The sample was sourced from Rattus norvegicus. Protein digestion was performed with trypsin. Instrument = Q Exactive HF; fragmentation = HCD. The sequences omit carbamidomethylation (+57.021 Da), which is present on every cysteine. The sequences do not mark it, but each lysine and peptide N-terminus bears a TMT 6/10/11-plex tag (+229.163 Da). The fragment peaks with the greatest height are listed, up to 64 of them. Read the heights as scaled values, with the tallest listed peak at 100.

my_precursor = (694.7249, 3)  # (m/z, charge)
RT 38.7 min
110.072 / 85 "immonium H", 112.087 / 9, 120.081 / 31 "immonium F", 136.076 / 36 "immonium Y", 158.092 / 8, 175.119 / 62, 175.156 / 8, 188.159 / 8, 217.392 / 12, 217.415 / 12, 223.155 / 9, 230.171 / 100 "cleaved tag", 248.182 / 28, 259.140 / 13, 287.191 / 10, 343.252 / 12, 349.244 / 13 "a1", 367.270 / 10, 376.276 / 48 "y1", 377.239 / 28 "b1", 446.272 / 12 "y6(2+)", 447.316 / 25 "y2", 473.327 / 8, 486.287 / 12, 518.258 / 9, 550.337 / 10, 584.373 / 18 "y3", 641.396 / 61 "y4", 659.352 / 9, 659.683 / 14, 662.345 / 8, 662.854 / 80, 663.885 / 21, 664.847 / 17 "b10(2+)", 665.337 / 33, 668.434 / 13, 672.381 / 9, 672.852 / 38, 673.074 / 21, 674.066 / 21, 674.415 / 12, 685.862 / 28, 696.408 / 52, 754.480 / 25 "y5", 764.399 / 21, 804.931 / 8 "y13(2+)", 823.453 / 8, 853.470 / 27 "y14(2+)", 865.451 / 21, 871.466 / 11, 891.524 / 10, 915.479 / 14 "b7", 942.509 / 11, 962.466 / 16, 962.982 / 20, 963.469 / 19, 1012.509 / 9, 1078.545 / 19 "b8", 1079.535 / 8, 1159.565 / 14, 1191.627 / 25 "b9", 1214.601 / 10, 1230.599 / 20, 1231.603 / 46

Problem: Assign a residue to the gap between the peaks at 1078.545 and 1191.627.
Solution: Gap 113.082: leucine or isoleucine (L/I), residue mass 113.084.

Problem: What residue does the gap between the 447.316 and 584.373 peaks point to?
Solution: Here the gap is 137.057, a match for histidine (H) with its residue mass of 137.059.

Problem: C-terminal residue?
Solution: Lysine, K.

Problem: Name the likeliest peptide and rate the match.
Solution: FPPEASGYLHIGHAK
How sure: confident
Alternative assignments: nothing close

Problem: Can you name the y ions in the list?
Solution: y1, y2, y3, y4, y5, y6, y13 and y14.

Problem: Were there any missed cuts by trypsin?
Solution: It has none.

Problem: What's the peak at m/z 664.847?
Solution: m/z: 664.847 | Ion: b10(2+) | Description: the first 10 residues (FPPEASGYLH), charge 2+